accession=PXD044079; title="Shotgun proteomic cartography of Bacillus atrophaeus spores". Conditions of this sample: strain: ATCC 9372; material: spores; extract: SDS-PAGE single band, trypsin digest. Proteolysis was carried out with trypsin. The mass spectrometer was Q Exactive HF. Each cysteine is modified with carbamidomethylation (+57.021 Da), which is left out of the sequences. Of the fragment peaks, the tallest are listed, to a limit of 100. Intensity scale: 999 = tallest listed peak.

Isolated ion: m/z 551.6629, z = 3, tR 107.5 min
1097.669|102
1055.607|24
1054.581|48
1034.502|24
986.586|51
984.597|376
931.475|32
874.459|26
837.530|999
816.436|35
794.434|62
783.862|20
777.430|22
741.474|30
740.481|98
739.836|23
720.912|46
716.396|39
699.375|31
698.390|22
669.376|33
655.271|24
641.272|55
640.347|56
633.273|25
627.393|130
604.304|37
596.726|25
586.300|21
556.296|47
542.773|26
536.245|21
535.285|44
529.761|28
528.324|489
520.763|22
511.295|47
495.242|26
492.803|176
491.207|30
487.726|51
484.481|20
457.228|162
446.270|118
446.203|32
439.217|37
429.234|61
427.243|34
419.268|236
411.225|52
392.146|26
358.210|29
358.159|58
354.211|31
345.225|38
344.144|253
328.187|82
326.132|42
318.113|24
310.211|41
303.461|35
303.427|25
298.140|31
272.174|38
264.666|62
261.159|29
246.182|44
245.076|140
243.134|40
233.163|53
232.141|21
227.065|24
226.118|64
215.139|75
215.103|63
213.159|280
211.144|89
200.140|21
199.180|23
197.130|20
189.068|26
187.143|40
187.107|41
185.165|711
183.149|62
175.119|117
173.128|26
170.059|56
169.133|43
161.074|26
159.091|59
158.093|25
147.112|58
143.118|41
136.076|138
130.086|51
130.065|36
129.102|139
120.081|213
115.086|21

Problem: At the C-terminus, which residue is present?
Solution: It is arginine (R).

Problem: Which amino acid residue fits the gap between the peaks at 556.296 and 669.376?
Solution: Here the gap is 113.080, a match for leucine or isoleucine (L/I) with its residue mass of 113.084.

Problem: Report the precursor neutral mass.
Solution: Computed: 1651.967 Da. Method: (m/z − 1.00728) × 3.

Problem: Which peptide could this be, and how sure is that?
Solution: VLEDVIFPLVPQKR [high, 99%]

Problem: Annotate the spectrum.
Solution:
* 120.081 = imm F
* 158.093 = y1-NH3
* 169.133 = VP-CO internal
* 175.119 = y1
* 183.149 = PL-CO internal
* 185.165 = a2
* 187.107 = DV-CO internal
* 197.130 = VP internal
* 211.144 = PL internal
* 213.159 = b2
* 215.103 = DV internal
* 215.139 = LE-CO internal
* 226.118 = PQ internal
* 227.065 = ED-H2O internal
* 233.163 = IF-CO internal
* 243.134 = LE internal
* 245.076 = ED internal
* 261.159 = IF internal
* 264.666 = y4++
* 310.211 = PLV internal
* 326.132 = EDV-H2O internal
* 328.187 = DVI internal
* 344.144 = EDV internal
* 354.211 = PQK internal
* 358.159 = LED internal
* 358.210 = IFP internal
* 419.268 = y7++
* 429.234 = a4
* 439.217 = b4-H2O
* 457.228 = b4
* 492.803 = y8++
* 511.295 = y4-NH3
* 528.324 = y4
* 556.296 = b5
* 627.393 = y5
* 669.376 = b6
* 720.912 = y12++
* 740.481 = y6
* 837.530 = y7
* 984.597 = y8
* 1097.669 = y9

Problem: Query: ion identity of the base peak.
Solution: The peak at m/z 837.530 is the ion y7, which here means the last 7 residues (PLVPQKR), charge 1+.

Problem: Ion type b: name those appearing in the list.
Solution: b2, b4, b5 and b6.

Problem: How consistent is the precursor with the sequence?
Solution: The error is +0.4 ppm, given a calculated m/z of 551.6627.